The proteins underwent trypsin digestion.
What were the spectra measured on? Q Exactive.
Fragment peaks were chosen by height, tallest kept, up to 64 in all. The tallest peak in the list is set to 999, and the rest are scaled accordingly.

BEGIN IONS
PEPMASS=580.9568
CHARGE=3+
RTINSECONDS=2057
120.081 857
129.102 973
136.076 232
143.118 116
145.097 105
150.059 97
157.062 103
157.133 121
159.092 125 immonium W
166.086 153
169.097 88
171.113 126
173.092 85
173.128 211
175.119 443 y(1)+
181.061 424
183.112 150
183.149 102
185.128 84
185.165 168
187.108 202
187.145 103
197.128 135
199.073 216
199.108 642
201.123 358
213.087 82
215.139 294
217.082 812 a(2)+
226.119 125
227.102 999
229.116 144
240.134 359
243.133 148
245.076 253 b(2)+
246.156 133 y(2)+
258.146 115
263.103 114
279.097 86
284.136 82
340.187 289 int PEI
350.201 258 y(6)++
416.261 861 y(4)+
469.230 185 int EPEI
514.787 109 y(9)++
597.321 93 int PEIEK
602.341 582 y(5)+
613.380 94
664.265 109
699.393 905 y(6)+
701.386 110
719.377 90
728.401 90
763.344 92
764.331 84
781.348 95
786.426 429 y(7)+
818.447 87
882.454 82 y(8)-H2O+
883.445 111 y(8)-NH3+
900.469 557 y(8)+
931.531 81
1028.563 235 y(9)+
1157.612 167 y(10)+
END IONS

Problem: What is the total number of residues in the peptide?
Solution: 15 residues long.

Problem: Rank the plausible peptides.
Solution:
  DEPEIEKNSPWGLAR - 0.99

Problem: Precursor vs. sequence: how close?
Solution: Since the calculated m/z is 580.9566, the error works out to +0.4 ppm.

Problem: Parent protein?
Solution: Alkaline protease 2 (AA0117_g6256, A0A4Q4NH95, Alternaria alternata), residues 140 to 154; it is shared, with other genes numbering 2.

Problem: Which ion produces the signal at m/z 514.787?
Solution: Identity of m/z 514.787: y(9)++ - the last 9 residues (KNSPWGLAR), charge 2+.

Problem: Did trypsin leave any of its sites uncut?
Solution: Number missed: 1, directly after K7.